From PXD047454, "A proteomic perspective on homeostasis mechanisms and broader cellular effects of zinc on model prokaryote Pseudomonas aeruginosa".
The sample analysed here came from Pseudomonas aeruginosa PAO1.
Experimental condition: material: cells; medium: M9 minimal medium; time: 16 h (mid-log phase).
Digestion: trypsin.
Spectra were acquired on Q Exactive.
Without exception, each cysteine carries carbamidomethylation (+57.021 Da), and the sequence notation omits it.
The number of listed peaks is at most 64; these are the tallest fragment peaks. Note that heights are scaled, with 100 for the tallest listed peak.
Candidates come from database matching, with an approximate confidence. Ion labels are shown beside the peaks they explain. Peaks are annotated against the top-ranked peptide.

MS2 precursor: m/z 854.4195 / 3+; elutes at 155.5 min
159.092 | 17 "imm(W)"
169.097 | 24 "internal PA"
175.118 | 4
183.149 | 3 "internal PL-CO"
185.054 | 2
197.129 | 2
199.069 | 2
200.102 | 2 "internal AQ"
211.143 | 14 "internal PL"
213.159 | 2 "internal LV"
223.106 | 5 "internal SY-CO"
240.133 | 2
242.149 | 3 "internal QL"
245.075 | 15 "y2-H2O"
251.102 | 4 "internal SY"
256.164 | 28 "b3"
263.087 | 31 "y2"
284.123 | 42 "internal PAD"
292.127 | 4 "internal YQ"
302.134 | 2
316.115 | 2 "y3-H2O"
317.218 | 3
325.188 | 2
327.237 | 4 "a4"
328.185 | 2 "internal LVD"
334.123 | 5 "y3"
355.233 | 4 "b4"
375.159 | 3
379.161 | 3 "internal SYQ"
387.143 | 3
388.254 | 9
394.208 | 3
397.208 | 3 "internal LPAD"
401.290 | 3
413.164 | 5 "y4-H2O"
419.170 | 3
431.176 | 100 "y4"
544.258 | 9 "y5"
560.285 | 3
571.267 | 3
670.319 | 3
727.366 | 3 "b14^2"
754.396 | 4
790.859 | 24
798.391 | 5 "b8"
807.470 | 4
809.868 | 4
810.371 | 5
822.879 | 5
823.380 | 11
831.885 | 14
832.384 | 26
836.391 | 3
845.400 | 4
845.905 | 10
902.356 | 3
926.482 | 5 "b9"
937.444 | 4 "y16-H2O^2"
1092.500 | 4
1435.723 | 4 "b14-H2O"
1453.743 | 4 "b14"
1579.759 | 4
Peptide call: AALVDEAQKPLSETWSYQLPADE
Confidence in the match: very likely, 90%
Competing matches: -
Mods: none
Molecular formula: C114H173N27O40
Monoisotopic mass: 2560.2333 Da
Bonds covered: 9 of 22
Organism: Pseudomonas aeruginosa
Observed mass: 2560.237 Da
Order not shown by the fragments: A1-L3, D5-Q8, P10-T14, W15-Q18, D22-E23